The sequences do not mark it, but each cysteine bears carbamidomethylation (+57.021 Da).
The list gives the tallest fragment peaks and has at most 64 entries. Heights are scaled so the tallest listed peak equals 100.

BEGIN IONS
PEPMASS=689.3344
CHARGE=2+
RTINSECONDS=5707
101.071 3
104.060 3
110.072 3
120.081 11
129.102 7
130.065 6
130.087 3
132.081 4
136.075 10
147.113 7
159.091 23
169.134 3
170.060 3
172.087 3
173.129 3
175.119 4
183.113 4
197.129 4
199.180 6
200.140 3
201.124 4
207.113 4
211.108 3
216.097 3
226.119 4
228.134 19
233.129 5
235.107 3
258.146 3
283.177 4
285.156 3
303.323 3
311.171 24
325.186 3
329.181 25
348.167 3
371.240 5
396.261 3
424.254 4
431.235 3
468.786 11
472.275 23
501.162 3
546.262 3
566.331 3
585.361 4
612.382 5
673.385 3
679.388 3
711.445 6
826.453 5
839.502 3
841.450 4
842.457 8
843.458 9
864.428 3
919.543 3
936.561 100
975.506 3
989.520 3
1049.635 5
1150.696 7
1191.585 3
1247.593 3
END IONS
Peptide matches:
1) WSEDFQIPVEK | near certain, 99%
Molecular formula: C64H92N14O20 | Theoretical neutral mass: 1376.6612 Da | Intensity explained: 21% | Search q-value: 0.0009 | Measured neutral mass: 1376.654 Da
Fragment annotation:
101.071: Q immonium
120.081: F immonium
129.102: y1-H2O+
130.087: y1-NH3+
147.113: y1+
159.091: W immonium
258.146: y2-H2O+
472.275: y4+
585.361: y5+
843.458: y7-NH3+
975.506: y8+
1191.585: y10+

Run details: The protein sample was treated with trypsin for digestion. How were the ions fragmented? By HCD.